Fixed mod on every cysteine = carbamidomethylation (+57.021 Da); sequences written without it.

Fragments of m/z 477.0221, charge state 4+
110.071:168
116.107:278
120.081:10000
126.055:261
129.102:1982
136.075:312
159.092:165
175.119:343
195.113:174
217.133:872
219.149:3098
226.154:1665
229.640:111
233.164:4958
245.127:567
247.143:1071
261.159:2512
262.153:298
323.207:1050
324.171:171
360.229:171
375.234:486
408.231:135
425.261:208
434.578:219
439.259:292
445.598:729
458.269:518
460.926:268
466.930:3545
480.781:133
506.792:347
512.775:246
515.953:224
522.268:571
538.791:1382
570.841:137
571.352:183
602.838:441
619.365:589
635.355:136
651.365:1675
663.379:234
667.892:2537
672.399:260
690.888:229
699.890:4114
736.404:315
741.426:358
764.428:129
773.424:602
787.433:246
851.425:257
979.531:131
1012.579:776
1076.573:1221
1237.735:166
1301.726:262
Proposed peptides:
1. VFLFPPKPKDTLM[Oxidation]ISR: very strong, 99%
Modified residues: oxidation on M13
Monoisotopic mass: 1904.0594 Da
Precursor mass error: -0.0 ppm
Cleavages seen: 14 of 15
Measured neutral mass: 1904.059 Da
Order not fixed by the main ion series: V1-F2
Annotated peaks:
* 175.119 = y1
* 262.153 = y2
* 375.234 = y3
* 522.268 = y4
* 635.355 = y5
* 736.404 = y6
* 851.425 = y7
* 979.531 = y8
* 1076.573 = y9
* 538.791 = y9++
* 602.838 = y10++
* 1301.726 = y11
* 651.365 = y11++
* 434.578 = y11+++
* 699.890 = y12++
* 466.930 = y12+++
* 773.424 = y13++
* 515.953 = y13+++
* 247.143 = b2
* 360.229 = b3
* 245.127 = y2-NH3
* 458.269 = y4-CH4SO
* 571.352 = y5-CH4SO
* 672.399 = y6-CH4SO
* 787.433 = y7-CH4SO
* 1012.579 = y9-CH4SO
* 506.792 = y9-CH4SO++
* 570.841 = y10-CH4SO++
* 619.365 = y11-CH4SO++
* 667.892 = y12-CH4SO++
* 690.888 = y12-H2O++
* 741.426 = y13-CH4SO++
* 764.428 = y13-H2O++
* 219.149 = a2
* 195.113 = PP internal
* 226.154 = PK internal
* 233.164 = FL-CO internal
* 261.159 = FL internal
* 323.207 = PPK internal
* 663.379 = PPKPKD internal
* 120.081 = F immonium

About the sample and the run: Taxon: Homo sapiens. The study characterises the normal human urinary proteome and endogenous peptidome as a reference for biomarker discovery. Urine from six healthy individuals was separated by ultrafiltration into a protein fraction and an endogenous peptide fraction, which were each fractionated and analysed by LC-MS/MS in duplicate injections. The sample: material: urine; clinical group: healthy; extract: protein fraction (ultrafiltration retentate, digested); fraction: fraction 7-9; method: LC-MS/MS, Q Exactive. The spectra were recorded with HCD fragmentation.